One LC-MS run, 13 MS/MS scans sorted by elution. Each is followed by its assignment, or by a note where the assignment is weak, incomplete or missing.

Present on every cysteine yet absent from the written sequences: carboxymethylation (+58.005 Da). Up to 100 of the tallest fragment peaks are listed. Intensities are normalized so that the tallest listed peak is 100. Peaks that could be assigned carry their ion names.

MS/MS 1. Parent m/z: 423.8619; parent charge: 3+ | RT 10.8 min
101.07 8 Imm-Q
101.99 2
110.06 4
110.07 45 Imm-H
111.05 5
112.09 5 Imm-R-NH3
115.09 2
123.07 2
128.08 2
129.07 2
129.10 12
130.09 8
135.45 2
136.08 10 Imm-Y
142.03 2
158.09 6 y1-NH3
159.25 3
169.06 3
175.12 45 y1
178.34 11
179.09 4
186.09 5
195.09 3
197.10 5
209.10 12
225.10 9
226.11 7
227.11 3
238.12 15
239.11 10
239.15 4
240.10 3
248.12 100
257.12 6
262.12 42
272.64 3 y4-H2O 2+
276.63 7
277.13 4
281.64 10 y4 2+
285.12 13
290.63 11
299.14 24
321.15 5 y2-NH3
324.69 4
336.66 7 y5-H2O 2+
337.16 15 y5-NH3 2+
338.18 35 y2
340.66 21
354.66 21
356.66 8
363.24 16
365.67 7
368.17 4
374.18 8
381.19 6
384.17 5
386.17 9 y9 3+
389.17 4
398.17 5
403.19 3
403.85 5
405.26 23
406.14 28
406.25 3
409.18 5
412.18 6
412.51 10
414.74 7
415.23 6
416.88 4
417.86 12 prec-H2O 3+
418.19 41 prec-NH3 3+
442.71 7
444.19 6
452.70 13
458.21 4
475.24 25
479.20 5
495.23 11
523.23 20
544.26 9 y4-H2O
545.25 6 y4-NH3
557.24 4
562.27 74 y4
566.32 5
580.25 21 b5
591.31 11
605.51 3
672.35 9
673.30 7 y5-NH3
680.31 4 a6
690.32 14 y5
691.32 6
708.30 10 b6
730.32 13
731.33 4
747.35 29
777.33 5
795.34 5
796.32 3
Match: LACSFQHSYR
Confidence in the match: low
Competing matches: LACSFQSHYR [very low]

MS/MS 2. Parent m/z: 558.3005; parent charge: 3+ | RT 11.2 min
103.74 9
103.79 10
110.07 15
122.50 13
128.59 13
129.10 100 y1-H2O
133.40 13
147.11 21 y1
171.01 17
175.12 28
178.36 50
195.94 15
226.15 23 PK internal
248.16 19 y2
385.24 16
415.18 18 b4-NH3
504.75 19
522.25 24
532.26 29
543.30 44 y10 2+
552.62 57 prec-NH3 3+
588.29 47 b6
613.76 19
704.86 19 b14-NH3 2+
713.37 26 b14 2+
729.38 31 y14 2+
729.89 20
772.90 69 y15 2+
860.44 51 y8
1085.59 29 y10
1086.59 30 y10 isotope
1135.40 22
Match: KSESGVPKGQEAQVTK
Confidence in the match: high
Formula: C70H121N21O26
Theoretical neutral mass: 1671.8792 Da
Precursor mass error: +0.3 ppm
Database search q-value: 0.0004
Taxon: Homo sapiens

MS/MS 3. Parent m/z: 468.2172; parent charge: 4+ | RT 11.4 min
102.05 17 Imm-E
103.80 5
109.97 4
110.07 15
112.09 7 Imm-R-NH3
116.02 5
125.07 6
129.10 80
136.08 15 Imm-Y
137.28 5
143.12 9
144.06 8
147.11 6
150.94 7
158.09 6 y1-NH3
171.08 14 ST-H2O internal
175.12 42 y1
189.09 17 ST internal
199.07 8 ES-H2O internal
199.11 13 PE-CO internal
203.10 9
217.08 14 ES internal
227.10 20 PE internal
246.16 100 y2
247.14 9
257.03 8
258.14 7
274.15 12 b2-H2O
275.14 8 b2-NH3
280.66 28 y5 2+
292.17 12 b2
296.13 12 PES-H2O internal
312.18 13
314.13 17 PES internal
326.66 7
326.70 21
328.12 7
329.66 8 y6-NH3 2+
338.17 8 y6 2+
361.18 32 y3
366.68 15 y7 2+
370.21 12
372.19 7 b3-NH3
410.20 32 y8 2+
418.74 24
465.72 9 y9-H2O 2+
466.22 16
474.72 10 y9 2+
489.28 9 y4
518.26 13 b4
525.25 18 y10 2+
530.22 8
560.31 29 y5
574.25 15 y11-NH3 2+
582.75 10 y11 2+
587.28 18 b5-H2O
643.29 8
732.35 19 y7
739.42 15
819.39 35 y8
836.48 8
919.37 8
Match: KYPESTDTESGDAKDAR
Confidence in the match: very high
Formula: C76H120N22O33
Theoretical neutral mass: 1868.8388 Da
Precursor mass error: +0.5 ppm
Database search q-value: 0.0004
Taxon: Homo sapiens

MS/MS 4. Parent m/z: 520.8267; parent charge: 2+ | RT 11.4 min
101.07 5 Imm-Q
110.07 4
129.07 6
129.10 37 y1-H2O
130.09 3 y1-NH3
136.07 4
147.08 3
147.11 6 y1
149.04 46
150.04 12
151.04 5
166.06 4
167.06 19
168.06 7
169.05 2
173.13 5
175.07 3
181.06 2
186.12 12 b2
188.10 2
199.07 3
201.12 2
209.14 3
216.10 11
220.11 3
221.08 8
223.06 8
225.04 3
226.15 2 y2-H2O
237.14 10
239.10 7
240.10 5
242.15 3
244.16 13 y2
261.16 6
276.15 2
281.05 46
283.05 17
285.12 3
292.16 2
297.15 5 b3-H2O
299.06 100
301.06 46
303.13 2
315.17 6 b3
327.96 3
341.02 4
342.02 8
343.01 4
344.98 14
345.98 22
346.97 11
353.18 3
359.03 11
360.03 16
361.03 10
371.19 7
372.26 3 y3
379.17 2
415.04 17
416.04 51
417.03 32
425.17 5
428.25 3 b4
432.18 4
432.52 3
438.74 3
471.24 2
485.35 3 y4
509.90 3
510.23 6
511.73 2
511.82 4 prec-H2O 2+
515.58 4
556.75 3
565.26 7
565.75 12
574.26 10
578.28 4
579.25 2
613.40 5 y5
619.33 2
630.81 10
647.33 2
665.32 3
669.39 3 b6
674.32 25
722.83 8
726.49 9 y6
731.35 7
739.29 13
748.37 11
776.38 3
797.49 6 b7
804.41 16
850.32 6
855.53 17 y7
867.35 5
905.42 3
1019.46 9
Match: GKEIQLKPK
Confidence in the match: high
Formula: C47H85N13O13
Theoretical neutral mass: 1039.6390 Da
Precursor mass error: -0.1 ppm
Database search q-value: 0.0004
Taxon: Homo sapiens
Likely interfering peptide: TNSLQNEEKEENK, 3+, precursor 521.58. Ions: 216.10 b2, 261.16 y2, 303.13 b3, 647.33 y5, 776.38 y6, 905.42 y7, 1019.46 y8

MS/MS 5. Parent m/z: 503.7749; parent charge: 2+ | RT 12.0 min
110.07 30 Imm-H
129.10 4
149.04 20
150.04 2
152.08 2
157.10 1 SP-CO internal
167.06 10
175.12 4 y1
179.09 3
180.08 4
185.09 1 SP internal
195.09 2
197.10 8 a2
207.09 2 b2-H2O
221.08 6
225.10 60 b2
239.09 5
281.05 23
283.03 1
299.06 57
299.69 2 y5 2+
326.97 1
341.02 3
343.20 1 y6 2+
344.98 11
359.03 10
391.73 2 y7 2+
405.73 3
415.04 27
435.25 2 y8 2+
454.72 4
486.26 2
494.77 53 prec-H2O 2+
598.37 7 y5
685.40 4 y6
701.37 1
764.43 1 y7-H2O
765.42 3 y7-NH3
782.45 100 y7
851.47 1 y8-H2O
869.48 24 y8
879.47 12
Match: HSPSPVLNR
Confidence in the match: very high
Formula: C43H71N15O13
Theoretical neutral mass: 1005.5356 Da
Precursor mass error: -0.3 ppm
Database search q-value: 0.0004
Taxon: Homo sapiens

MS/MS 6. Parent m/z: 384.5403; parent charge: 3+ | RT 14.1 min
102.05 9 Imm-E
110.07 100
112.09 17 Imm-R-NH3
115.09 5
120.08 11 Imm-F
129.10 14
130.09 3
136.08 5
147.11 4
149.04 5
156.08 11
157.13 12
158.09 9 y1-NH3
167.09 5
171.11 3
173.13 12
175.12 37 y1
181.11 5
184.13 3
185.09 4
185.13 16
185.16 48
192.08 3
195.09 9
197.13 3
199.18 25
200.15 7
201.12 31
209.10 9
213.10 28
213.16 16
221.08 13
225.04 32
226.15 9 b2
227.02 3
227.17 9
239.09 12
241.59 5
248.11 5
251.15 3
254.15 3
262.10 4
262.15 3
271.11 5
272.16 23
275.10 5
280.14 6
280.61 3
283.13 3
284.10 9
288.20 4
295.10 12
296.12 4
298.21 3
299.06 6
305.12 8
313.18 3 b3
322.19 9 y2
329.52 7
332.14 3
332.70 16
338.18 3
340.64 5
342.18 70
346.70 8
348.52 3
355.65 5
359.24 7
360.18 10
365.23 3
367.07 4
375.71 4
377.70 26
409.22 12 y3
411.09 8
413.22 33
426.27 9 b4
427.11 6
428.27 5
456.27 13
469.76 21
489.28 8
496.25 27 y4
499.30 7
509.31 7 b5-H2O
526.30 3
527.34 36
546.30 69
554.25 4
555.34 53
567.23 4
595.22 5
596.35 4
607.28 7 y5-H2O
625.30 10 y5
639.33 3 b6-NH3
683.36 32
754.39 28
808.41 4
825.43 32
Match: KPSLTESSFR
Confidence in the match: high
Formula: C50H82N14O17
Theoretical neutral mass: 1150.5982 Da
Precursor mass error: +0.7 ppm
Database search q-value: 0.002
Taxon: Homo sapiens

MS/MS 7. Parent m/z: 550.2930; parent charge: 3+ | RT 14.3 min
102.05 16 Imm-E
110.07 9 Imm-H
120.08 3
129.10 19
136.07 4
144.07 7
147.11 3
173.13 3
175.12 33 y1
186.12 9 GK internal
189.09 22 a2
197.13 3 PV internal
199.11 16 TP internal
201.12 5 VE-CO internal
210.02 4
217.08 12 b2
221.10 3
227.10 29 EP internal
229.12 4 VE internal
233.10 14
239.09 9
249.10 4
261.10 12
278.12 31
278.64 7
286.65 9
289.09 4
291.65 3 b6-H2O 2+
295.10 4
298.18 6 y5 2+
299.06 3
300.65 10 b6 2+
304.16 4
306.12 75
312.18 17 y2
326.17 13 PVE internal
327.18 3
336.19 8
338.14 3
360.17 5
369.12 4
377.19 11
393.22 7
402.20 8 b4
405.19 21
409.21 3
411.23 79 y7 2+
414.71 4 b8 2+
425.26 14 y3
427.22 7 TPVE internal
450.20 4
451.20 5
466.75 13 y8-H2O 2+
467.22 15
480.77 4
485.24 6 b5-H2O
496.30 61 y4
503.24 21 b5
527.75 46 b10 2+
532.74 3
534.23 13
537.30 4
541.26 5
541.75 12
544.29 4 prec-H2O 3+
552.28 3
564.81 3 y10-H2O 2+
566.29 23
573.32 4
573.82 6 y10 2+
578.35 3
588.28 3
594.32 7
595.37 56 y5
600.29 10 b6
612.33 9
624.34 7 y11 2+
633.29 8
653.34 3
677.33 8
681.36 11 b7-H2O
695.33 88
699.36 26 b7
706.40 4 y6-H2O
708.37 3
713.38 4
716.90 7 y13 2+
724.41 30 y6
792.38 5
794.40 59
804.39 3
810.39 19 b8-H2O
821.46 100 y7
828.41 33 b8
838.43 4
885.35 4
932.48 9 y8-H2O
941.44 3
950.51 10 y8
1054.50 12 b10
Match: DTGKTPVEPEVAIHR
Confidence in the match: very high
Formula: C71H117N21O24
Theoretical neutral mass: 1647.8580 Da
Precursor mass error: -0.5 ppm
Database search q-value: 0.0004
Taxon: Homo sapiens

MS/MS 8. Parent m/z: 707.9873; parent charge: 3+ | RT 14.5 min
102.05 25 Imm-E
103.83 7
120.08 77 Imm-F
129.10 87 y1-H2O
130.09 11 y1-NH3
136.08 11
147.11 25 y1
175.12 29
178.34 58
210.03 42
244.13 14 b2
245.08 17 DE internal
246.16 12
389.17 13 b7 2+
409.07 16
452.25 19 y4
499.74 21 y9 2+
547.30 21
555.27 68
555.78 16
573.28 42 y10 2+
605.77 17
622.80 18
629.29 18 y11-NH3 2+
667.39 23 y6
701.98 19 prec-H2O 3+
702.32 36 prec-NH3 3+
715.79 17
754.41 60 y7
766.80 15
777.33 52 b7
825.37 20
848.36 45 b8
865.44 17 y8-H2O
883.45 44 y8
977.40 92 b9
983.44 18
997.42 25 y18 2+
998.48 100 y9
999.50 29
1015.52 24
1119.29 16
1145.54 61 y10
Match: KDTESTDAEFDESSKTGFK
Confidence in the match: very high
Formula: C89H136N22O38
Theoretical neutral mass: 2120.9386 Da
Precursor mass error: +0.7 ppm
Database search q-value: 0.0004
Taxon: Homo sapiens

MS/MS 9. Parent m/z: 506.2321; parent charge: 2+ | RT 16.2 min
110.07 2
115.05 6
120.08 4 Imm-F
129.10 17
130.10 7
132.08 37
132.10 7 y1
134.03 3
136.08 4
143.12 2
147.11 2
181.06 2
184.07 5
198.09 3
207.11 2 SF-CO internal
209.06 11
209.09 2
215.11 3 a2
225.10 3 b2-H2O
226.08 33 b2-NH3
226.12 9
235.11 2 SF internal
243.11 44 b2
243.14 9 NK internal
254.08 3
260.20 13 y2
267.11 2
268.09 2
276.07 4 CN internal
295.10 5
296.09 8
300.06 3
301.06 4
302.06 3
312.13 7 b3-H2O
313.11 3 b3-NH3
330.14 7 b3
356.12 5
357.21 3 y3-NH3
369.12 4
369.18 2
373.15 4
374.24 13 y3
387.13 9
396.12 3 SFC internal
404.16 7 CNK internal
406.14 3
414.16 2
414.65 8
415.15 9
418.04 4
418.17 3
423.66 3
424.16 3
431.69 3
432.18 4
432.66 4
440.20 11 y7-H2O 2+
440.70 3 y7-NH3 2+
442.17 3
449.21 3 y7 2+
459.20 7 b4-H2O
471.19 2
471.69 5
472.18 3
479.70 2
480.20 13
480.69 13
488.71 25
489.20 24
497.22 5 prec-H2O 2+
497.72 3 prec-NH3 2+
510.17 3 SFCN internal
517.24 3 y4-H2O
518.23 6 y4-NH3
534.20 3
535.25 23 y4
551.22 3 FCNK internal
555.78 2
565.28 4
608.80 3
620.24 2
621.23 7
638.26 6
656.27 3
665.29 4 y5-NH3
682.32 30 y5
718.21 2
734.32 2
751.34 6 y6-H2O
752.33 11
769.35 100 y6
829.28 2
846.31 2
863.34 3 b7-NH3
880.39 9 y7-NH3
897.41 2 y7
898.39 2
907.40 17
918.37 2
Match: NQSFCNKI
Confidence in the match: very high
Formula: C42H66N12O15S
Theoretical neutral mass: 1010.4491 Da
Precursor mass error: +0.5 ppm
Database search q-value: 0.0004
Taxon: Homo sapiens

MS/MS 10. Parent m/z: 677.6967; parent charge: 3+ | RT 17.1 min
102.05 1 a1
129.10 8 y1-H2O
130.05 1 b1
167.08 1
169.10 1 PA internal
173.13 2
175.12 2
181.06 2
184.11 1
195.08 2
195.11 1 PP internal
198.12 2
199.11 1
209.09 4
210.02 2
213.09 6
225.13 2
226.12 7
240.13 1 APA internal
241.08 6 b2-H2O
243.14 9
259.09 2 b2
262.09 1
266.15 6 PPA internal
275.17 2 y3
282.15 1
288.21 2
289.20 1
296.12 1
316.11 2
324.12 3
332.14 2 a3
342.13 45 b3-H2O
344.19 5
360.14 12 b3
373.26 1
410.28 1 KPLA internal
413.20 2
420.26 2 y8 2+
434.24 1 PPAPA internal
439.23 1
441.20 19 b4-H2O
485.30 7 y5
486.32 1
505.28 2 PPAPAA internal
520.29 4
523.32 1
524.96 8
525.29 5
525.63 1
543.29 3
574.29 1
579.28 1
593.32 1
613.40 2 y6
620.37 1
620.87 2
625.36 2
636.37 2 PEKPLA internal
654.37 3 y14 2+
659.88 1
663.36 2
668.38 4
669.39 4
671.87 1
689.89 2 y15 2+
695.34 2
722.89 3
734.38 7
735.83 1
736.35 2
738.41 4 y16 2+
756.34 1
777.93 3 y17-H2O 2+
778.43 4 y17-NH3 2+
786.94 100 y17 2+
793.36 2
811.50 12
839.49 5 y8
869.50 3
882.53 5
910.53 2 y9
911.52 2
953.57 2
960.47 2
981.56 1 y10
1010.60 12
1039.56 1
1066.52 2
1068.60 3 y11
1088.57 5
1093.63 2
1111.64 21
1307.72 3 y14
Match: (ac)-SETVPPAPAASAAPEKPLAGK
Confidence in the match: very high
Formula: C90H147N23O30
Theoretical neutral mass: 2030.0684 Da
Precursor mass error: -0.1 ppm
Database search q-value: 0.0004
Taxon: Homo sapiens
Likely interfering peptide: NKTGAAPIIDVVR, 2+, precursor 677.40. Ions: 175.12 y1, 243.14 b2, 344.19 b3, 373.26 y3, 543.29 b6, 811.50 y7, 953.57 y9, 1010.60 y10, 1111.64 y11

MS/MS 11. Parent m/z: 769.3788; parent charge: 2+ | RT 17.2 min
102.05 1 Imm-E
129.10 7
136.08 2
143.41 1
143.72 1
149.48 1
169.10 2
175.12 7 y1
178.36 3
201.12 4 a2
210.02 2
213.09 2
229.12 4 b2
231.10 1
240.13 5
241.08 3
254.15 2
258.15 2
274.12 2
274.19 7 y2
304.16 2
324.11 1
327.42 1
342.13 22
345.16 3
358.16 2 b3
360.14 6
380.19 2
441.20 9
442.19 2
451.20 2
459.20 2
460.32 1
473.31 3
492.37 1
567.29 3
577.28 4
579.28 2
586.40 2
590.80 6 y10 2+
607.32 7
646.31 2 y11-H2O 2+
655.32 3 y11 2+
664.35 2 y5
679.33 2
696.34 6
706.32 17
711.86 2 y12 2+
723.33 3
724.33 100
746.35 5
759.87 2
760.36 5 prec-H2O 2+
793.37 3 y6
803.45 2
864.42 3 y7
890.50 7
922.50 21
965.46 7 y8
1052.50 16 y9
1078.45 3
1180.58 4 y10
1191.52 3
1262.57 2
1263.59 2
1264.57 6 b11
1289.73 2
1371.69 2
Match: DLEKSTAEFQDVR
Confidence in the match: very high
Formula: C65H104N18O25
Theoretical neutral mass: 1536.7420 Da
Precursor mass error: +0.7 ppm
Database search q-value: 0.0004
Taxon: Homo sapiens

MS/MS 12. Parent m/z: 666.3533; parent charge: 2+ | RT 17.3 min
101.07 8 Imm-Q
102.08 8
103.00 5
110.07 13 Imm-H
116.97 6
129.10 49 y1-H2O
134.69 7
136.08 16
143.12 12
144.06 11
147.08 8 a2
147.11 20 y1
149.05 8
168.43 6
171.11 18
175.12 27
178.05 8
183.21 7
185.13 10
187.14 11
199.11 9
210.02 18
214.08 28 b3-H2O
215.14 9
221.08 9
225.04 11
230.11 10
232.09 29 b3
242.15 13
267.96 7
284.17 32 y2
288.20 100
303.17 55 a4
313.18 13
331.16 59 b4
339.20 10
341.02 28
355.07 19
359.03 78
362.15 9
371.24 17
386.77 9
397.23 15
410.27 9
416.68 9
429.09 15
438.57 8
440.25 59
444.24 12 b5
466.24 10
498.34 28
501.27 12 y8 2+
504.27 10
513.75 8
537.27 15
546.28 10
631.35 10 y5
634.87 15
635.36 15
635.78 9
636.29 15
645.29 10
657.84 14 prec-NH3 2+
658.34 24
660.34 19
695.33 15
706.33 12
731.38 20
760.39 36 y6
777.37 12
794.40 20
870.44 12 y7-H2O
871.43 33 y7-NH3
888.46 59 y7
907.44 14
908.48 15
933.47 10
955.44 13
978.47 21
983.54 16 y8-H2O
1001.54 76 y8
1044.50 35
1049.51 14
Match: SSGVIQESFLHK
Confidence in the match: very high
Formula: C59H94N16O19
Theoretical neutral mass: 1330.6881 Da
Precursor mass error: +3.0 ppm
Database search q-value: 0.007
Taxon: Homo sapiens

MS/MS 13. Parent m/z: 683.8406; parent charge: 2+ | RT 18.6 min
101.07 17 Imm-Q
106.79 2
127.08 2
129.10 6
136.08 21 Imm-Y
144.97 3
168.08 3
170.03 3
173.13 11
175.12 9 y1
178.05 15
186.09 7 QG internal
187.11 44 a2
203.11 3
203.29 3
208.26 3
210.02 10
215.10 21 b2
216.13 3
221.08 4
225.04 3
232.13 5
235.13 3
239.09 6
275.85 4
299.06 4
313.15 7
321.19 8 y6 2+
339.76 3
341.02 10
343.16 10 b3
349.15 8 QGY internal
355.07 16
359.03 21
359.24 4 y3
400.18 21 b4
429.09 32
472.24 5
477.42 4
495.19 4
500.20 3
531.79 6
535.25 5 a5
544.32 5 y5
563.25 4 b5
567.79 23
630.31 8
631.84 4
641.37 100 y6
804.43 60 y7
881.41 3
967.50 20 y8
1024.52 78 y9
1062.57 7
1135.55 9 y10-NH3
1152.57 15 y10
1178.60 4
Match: DVQGYYPGQLAR
Confidence in the match: very high
Formula: C61H91N17O19
Theoretical neutral mass: 1365.6677 Da
Precursor mass error: -0.8 ppm
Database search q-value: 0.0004
Taxon: Homo sapiens

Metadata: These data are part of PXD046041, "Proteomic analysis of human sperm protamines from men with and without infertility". The sample was taken from Homo sapiens. Hypotonic sperm lysis, reduction/alkylation, HCl acid extraction and TCA precipitation of protamines; SDS-PAGE protamine 1/2 bands digested with trypsin, chymotrypsin or elastase; nanoLC C18 30 min gradient, Orbitrap Fusion Lumos data-dependent MS/MS. Conditions of this sample: material: sperm; extract: acid-extracted protamines, gel bands of protamine 1 and 2. Enzyme used for proteolysis: trypsin. Data acquired on Orbitrap Fusion Lumos.